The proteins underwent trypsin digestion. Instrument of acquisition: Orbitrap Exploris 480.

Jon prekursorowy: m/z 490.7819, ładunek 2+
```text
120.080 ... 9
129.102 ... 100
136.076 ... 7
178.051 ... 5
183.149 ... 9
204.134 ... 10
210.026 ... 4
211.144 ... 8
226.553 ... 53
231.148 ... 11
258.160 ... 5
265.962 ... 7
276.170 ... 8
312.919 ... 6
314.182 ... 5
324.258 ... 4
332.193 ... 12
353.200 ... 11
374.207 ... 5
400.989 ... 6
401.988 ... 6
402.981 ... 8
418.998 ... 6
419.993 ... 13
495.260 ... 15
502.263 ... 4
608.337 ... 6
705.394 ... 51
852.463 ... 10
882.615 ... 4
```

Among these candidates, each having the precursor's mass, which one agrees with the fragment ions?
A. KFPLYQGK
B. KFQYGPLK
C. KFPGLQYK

The answer is A, KFPLYQGK. b and y ion matches: 8 for A, 4 for B and 5 for C.

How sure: 0.99
Assigned peaks:
120.080  immonium F
129.102  y1-H2O
136.076  immonium Y
204.134  y2
258.160  b2-H2O
276.170  b2
314.182  y3-H2O
332.193  y3
353.200  y6 2+
374.207  PLY internal
495.260  y4
502.263  PLYQ internal
608.337  y5
705.394  y6
852.463  y7